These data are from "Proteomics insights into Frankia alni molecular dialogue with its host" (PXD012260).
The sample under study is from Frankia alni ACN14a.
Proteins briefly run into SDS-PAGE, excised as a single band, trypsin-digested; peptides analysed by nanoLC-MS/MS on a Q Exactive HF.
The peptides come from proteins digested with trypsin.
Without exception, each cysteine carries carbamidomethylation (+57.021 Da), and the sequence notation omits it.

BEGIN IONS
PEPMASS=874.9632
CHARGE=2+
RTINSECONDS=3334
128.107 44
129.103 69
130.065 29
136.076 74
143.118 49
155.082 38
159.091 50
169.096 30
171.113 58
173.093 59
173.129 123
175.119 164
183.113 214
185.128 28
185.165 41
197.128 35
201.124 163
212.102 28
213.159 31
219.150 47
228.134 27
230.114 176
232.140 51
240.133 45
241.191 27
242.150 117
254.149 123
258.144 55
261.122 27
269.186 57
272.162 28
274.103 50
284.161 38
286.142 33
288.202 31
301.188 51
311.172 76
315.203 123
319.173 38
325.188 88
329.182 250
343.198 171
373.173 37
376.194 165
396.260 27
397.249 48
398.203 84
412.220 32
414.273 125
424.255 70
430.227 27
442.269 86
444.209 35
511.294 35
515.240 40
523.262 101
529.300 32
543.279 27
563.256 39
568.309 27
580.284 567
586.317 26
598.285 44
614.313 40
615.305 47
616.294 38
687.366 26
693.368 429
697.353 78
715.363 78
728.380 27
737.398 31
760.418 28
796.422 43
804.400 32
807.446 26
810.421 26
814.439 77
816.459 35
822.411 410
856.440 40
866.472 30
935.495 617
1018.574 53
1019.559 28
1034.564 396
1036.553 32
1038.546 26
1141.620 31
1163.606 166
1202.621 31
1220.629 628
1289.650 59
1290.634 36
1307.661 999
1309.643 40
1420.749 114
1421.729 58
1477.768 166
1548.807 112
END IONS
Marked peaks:
- y1, 175.119
- y2, 232.140
- y3, 319.173
- y4, 376.194
- y5, 523.262
- y6, 580.284
- y7, 693.368
- y8, 822.411
- y9, 935.495
- y10, 1034.564
- y11, 1163.606
- y12, 1220.629
- y13, 1307.661
- y14, 1420.749
- y15, 1477.768
- y16, 1548.807
- b2, 201.124
- b3, 272.162
- b4, 329.182
- b5, 442.269
- b6, 529.300
- b7, 586.317
- b8, 715.363
- b9, 814.439
- y6-NH3, 563.256
- y8-H2O, 804.400
- y12-H2O, 1202.621
- y13-H2O, 1289.650
- y13-NH3, 1290.634
- b2-H2O, 183.113
- b3-H2O, 254.149
- b4-H2O, 311.172
- b5-H2O, 424.255
- b7-H2O, 568.309
- b8-H2O, 697.353
- b9-H2O, 796.422
- b11-H2O, 1038.546
- a2, 173.129
- a4, 301.188
- a5, 414.273
- a8, 687.366
- internal GL-CO, 143.118
- internal TA-H2O, 155.082
- internal GL, 171.113
- internal TA, 173.093
- internal VL-CO, 185.165
- internal TAG-H2O, 212.102
- internal VL, 213.159
- internal TAG, 230.114
- internal GLS-H2O, 240.133
- internal AGL, 242.150
- internal GLS, 258.144
- internal SGE, 274.103
- internal GEV, 286.142
- internal TAGL, 343.198
- internal SGEV, 373.173
Interpretation: VTAGLSGEVLEIGFGSGR, probability 0.99
Monoisotopic mass: 1747.9105 Da
Mass error: +0.8 ppm
Intensity explained: 81%
Cleavages seen: 16 of 17
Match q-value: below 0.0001
Protein: Methyltransferase type 11 domain-containing protein (FRAAL0865, Q0RSD1)
Residues: 29-46
Organism: Frankia alni
Neutral mass: 1747.912 Da
Residues whose order the peaks leave open: V1-T2